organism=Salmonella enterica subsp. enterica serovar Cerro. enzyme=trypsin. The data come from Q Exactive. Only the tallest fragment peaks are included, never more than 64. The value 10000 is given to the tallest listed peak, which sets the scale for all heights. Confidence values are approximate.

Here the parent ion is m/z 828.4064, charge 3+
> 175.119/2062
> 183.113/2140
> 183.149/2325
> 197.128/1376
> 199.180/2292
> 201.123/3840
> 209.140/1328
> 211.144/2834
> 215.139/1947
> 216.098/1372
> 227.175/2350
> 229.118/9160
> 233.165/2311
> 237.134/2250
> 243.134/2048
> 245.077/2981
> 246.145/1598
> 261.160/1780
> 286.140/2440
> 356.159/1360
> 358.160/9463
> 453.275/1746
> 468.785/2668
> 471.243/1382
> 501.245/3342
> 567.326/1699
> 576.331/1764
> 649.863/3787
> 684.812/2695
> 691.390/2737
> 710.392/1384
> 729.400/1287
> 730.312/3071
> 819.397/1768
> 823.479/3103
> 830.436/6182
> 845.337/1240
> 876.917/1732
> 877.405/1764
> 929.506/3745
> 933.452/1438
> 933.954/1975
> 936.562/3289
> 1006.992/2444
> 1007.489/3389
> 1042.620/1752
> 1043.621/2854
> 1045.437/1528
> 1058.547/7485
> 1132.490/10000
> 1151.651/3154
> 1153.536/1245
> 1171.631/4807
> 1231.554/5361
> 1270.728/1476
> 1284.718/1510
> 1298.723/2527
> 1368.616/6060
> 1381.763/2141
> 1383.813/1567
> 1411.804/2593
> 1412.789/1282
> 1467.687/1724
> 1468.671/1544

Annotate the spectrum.
175.119 -> y1 +R | 501.245 -> y3 +YY | 730.312 -> y5 +ND | 845.337 -> y6 +D | 1132.490 -> y9 +SSL | 1231.554 -> y10 +V | 1368.616 -> y11 +H | 684.812 -> y11²⁺ | 1467.687 -> y12 +V | 819.397 -> y14²⁺ +GL | 876.917 -> y15²⁺ +D | 933.452 -> y16²⁺ +I | 1006.992 -> y17²⁺ +F | 229.118 -> b2 +LD | 358.160 -> b3 +E | 471.243 -> b4 +L | 201.123 -> a2 | 286.140 -> IDG internal | 933.954 -> y16²⁺ iso1 | 1007.489 -> y17²⁺ iso1

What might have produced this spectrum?
LDELFIDGLVHVSSLDNDYYR
Certainty: almost certain